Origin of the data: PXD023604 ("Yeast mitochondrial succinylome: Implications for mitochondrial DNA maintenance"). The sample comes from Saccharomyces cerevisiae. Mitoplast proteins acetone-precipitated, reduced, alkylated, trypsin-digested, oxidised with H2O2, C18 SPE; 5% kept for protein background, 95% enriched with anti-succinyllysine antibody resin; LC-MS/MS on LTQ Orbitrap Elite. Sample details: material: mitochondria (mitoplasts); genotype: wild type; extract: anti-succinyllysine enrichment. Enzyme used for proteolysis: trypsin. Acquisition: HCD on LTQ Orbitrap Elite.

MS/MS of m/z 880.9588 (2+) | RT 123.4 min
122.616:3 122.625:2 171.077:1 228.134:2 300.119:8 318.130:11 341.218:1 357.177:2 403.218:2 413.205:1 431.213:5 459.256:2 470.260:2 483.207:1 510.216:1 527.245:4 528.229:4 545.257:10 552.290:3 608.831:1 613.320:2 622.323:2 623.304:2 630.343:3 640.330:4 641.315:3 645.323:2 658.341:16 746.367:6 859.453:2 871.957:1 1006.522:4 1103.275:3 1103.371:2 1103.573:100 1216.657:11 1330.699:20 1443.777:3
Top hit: STEINLPFITADASGPK (99%)
PTMs: none; Molecular formula: C78H125N19O27; Mass error: +2.2 ppm; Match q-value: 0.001; Protein: Import motor subunit, mitochondrial (SSC1, P0CS90); Protein's organism: Saccharomyces cerevisiae; Neutral mass: 1759.903 Da
Peak assignments:
b2-H2O	171.077
int. IN	228.134
b3-H2O	300.119
b3	318.130
int. INL	341.218
int. EIN	357.177
a4	403.218
b4-H2O	413.205
b4	431.213
y5	459.256
int. EINL	470.260
b5-H2O	527.245
b5-NH3	528.229
b5	545.257
y11²⁺	552.290
y12²⁺	608.831
a6	630.343
b6-H2O	640.330
b6-NH3	641.315
y7	645.323
b6	658.341
y8	746.367
y9	859.453
p-H2O²⁺	871.957
y10	1006.522
y11	1103.573
y12	1216.657
y13	1330.699
y14	1443.777